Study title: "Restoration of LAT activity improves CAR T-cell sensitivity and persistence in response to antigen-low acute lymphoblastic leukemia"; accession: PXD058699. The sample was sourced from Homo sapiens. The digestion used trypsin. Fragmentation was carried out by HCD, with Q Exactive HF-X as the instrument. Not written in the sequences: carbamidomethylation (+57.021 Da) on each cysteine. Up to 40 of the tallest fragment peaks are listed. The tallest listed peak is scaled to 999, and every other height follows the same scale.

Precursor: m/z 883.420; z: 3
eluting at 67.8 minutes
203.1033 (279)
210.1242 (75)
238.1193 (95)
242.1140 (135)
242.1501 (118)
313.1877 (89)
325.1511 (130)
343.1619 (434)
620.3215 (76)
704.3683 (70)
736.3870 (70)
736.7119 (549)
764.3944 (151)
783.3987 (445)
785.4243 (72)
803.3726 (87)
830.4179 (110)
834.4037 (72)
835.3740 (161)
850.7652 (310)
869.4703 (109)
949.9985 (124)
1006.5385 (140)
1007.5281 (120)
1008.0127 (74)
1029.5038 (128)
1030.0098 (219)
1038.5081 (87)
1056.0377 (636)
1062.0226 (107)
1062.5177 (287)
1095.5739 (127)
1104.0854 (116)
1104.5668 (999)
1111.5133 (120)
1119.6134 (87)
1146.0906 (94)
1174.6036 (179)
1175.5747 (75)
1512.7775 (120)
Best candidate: TTGT(+79.97)PPDSSLVTYELHSR(+6.02)PEQDK(+4.03) - confident
Modifications: phosphorylation on T4, a heavy SILAC label on R18 and a SILAC label on K23
Formula: C103[13C]6H169[2H]4N30O44P
Calculated mass: 2647.2412 Da
Intensity explained: 53%
Bond coverage: 9 of 22
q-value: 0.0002
Protein match: Dynactin subunit 2 (DCTN2, Q13561)
Position in protein: 195-217
Taxon: Homo sapiens
Precursor neutral mass: 2647.238 Da
Marked peaks: 1104.5668 = y19²⁺, 1056.0377 = y18²⁺, 343.1619 = b4-H3PO4, 850.7652 = precursor-H3PO4³⁺, 203.1033 = b2, 1174.6036 = y21-H3PO4²⁺, 1006.5385 = y8, 242.1140 = b3-H2O, 1095.5739 = y19-H2O²⁺, 949.9985 = y16²⁺, 1512.7775 = y12, 869.4703 = y7, 1146.0906 = y20-H3PO4²⁺, 1038.5081 = b11-H3PO4, 1119.6134 = y9, 620.3215 = y5